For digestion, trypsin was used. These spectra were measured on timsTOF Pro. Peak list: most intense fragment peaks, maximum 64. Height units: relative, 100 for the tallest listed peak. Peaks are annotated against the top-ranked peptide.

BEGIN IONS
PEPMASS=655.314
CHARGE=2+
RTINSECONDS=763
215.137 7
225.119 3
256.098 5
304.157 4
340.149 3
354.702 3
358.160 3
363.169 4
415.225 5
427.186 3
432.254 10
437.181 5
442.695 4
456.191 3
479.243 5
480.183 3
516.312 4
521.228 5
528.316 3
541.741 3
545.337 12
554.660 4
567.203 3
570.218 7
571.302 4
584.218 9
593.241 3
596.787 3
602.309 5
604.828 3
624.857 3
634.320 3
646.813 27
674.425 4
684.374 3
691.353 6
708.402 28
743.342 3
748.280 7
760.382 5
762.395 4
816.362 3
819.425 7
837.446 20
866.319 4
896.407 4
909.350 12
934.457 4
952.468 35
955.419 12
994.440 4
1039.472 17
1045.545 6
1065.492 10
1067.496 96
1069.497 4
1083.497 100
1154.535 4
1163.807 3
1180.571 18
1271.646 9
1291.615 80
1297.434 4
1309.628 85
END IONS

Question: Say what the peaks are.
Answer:
304.157 → y2
432.254 → y3
545.337 → y4
708.402 → y5
354.702 → y5++
837.446 → y6
952.468 → y7
1067.496 → y8
1180.571 → y9
358.160 → b3
415.225 → y3-NH3
528.316 → y4-NH3
819.425 → y6-H2O
934.457 → y7-H2O
225.119 → b2-H2O
340.149 → b3-H2O
584.218 → b5-H2O
215.137 → a2
646.813 → p-NH3++
1309.628 → p

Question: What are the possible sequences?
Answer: ELDDEYLKER
How sure: firm, 99%

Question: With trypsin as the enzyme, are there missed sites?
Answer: Cleavage did not occur after K8; the total is 1.